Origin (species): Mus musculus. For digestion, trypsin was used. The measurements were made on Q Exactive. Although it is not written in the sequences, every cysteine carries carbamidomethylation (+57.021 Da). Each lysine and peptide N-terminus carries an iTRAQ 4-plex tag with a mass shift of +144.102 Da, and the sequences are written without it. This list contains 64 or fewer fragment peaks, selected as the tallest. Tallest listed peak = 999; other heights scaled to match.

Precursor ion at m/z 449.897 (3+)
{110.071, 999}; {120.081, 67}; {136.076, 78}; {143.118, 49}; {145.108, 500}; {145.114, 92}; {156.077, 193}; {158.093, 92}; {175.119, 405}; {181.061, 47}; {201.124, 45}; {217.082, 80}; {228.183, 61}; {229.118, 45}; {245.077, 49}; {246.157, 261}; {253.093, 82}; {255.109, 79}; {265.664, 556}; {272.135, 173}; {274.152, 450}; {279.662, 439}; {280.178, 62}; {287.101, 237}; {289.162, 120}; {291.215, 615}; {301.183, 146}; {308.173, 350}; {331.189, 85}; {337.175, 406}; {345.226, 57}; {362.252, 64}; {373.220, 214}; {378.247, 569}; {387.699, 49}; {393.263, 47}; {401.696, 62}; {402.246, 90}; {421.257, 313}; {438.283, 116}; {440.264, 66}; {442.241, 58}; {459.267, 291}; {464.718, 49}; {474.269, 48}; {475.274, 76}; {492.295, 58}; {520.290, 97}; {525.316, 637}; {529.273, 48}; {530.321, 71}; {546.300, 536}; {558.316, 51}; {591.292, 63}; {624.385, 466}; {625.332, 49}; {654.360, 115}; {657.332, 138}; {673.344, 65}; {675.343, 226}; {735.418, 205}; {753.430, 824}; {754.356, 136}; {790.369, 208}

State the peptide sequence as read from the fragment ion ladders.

At charge 3+, a precursor m/z of 449.897 gives a neutral mass of 1346.669 Da.

y ladder, starting at 19.018 for water plus a proton, read from the C-terminus:
y1 175.119: +156.101 = R
y2 289.162: +114.043 = N
y3 402.246: +113.084 = L/I
y4 459.267: +57.021 = G
y5 546.300: +87.033 = S
y6 675.343: +129.043 = E
y7 790.369: +115.026 = D
Step from the last y ion to MH+: 557.31 = an unassigned stretch

Here is the b series, read from the N-terminus and starting from a proton (1.007):
b1 308.173: +307.166 = Y with the terminal +144.10
b2 421.257: +113.084 = L/I
b3 558.316: +137.059 = H
b4 673.344: +115.028 = D

The spectrum matches YLHDESGLNR, whose calculated mass is 1346.670 Da. These steps cannot tell L from I.

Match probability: 0.99
What each peak is: 110.07 [imm H], 136.08 [imm Y], 145.11 [cleaved tag], 158.09 [y1-NH3], 175.12 [y1], 217.08 [internal-ES], 245.08 [internal-DE], 253.09 [internal-HD], 272.14 [y2-NH3], 279.66 [b3++], 280.18 [a1], 289.16 [y2], 308.17 [b1], 337.18 [b4++], 393.26 [a2], 401.70 [b5++], 402.25 [y3], 421.26 [b2], 442.24 [y4-NH3], 459.27 [y4], 464.72 [b7-H2O++], 529.27 [y5-NH3], 530.32 [a3], 546.30 [y5], 558.32 [b3], 657.33 [y6-H2O], 673.34 [b4], 675.34 [y6], 790.37 [y7]